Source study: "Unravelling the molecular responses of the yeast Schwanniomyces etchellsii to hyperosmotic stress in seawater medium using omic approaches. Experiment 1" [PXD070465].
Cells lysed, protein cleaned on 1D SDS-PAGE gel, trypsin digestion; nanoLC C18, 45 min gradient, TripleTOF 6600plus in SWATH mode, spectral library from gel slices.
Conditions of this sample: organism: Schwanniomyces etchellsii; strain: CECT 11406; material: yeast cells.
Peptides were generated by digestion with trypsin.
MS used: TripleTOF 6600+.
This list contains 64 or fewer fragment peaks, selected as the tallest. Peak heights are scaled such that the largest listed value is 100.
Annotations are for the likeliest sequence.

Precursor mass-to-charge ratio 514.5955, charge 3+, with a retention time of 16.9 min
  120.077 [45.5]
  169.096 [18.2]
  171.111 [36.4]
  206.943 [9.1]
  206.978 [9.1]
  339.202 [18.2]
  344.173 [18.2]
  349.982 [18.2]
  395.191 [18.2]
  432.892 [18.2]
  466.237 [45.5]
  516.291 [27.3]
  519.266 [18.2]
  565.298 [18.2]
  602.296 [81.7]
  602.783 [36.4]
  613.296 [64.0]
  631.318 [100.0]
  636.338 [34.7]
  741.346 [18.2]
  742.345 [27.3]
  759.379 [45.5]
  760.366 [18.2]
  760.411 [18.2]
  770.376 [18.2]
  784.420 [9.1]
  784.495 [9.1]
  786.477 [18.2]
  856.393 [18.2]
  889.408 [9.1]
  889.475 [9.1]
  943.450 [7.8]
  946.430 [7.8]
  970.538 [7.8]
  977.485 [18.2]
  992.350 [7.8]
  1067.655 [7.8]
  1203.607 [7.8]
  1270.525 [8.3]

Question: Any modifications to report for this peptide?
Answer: Negative.

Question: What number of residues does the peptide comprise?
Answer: Residues: 14.

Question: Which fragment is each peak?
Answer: 516.291 -> y4, 631.318 -> y5 +D, 759.379 -> y6 +Q, 977.485 -> y8 +AF, 602.296 -> y10++ +PE, 171.111 -> b2 +VA, 339.202 -> b4 +PA, 565.298 -> b6 +PE, 636.338 -> b7 +A, 613.296 -> y5-H2O, 742.345 -> y6-NH3, 889.408 -> y7-NH3, 169.096 -> int AP, 395.191 -> int PAPE

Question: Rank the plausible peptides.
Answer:
- VAPAPEAFQDNNLR (99%)

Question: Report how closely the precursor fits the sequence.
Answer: Since the calculated m/z is 514.5951, the error works out to +0.8 ppm.